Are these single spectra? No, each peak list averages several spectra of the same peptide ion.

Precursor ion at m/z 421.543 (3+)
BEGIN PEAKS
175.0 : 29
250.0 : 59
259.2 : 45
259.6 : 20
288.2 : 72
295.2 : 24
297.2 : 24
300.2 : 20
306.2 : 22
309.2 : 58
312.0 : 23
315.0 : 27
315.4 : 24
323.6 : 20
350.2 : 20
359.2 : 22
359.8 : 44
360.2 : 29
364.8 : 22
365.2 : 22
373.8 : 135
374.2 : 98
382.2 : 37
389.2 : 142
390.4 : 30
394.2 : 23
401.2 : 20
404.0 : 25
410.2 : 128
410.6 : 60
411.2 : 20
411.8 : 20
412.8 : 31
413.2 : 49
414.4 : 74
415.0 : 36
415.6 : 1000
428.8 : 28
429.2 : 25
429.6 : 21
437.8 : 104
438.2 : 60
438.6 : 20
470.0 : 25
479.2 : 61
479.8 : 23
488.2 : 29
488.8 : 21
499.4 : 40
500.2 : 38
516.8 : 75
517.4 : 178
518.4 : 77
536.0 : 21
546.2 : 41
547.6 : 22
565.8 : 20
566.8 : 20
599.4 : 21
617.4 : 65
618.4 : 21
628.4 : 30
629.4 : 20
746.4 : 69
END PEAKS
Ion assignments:
m/z 359.2: y6 2+
m/z 373.8: b6 2+
m/z 389.2: y3 or a3
m/z 415.6: precursor-H2O 3+
m/z 437.8: b7 2+
m/z 517.4: y4
m/z 518.4: y4 iso1
m/z 546.2: b4
m/z 617.4: b5
m/z 618.4: b5 iso1
m/z 746.4: b6
Call: MREEAEQTLR (almost certain)
Mods: none | Formula: C50H87N17O19S | Theoretical neutral mass: 1261.6085 Da

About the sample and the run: The analysed material came from Danio rerio. The fragmentation method was CID. Fragment masses are of low resolution, good to about 0.5 m/z.